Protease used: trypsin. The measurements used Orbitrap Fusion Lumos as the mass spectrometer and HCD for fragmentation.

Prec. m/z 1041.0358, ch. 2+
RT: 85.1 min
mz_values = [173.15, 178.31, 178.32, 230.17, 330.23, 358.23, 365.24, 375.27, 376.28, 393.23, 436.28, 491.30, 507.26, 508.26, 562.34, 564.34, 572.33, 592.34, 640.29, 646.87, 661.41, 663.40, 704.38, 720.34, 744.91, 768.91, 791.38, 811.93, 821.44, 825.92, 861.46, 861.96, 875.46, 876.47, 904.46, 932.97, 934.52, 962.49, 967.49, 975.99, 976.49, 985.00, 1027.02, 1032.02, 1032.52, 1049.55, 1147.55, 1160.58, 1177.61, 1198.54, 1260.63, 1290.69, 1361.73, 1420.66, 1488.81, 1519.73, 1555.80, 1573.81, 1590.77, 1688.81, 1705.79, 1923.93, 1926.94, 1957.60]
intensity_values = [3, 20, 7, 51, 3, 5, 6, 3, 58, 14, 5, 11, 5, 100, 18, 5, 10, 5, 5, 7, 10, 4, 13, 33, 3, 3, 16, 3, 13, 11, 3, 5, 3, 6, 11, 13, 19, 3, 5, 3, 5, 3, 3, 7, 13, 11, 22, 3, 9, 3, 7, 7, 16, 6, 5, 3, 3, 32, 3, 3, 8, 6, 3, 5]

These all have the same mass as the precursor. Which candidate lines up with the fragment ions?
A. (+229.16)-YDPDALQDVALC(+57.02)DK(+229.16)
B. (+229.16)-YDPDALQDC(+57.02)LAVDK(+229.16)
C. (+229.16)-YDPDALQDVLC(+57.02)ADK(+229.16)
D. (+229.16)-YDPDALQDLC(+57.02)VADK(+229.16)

Pick D, (+229.16)-YDPDALQDLC(+57.02)VADK(+229.16). b and y ions matched in the spectrum: 18 for A, 20 for B, 20 for C and 23 for D.

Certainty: 99%
Peak identities:
| m/z | ion |
|---|---|
| 230.17 | cleaved tag |
| 365.24 | a1 |
| 376.28 | y1 |
| 393.23 | b1 |
| 491.30 | y2 |
| 508.26 | b2 |
| 562.34 | y3 |
| 640.29 | PDALQD internal |
| 661.41 | y4 |
| 720.34 | b4 |
| 791.38 | b5 |
| 821.44 | y5 |
| 876.47 | a6 |
| 904.46 | b6 |
| 934.52 | y6 |
| 1032.02 | p-H2O++ |
| 1032.52 | b7 |
| 1049.55 | y7 |
| 1147.55 | b8 |
| 1160.58 | y8-NH3 |
| 1177.61 | y8 |
| 1260.63 | b9 |
| 1290.69 | y9 |
| 1361.73 | y10 |
| 1420.66 | b10 |
| 1519.73 | b11 |
| 1555.80 | y12-H2O |
| 1573.81 | y12 |
| 1590.77 | b12 |
| 1705.79 | b13 |